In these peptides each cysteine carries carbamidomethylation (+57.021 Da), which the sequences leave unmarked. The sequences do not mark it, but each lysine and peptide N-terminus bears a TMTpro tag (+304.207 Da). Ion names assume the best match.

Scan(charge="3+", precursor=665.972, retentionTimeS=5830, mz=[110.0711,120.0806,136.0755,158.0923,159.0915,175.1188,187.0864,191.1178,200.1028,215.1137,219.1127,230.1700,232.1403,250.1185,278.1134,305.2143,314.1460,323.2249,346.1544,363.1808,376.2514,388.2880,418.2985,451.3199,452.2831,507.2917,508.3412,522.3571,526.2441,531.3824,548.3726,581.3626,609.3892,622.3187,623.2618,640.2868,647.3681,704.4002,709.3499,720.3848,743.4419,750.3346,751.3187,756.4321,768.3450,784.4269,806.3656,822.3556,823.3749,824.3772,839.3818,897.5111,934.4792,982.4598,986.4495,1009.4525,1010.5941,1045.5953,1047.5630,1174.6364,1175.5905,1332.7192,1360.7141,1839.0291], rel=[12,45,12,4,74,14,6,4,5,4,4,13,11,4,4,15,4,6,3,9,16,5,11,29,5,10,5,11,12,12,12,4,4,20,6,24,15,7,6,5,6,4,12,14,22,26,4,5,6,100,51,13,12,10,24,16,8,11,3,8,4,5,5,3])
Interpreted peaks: 175.12: y1; 232.14: y2; 363.18: y3; 526.24: y4; 640.29: y5; 768.35: y6; 839.38: y7; 986.45: y8; 376.25: b1; 507.29: b2; 622.32: b3; 709.35: b4; 824.38: b5; 158.09: y1-NH3; 215.11: y2-NH3; 346.15: y3-NH3; 623.26: y5-NH3; 751.32: y6-NH3; 822.36: y7-NH3; 806.37: b5-H2O; 191.12: int(FA-CO); 200.10: int(AQ); 219.11: int(FA); 250.12: int(NY-CO); 278.11: int(NY); 314.15: int(AQN); 120.08: imm F; 136.08: imm Y; 159.09: imm W; 305.21: intact tag
Assignment: AMDSDWFAQNYMGR
Match probability: 0.99
Mods: only the fixed ones; Elemental formula: C81[13C]7H127N21[15N]2O26S2; Calculated mass: 1994.8940 Da; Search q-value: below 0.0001; Protein: Trifunctional enzyme subunit beta, mitochondrial (Hadhb, Q99JY0); Protein positions: 393-406; Taxon: Mus musculus; Precursor neutral mass: 1994.894 Da

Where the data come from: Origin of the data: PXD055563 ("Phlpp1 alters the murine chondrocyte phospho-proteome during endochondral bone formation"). Source species: Mus musculus. Experimental condition: material: chondrocytes; extract: total protein (unenriched); fraction: 05. Protease: trypsin. The peptides were measured on Orbitrap Fusion Lumos.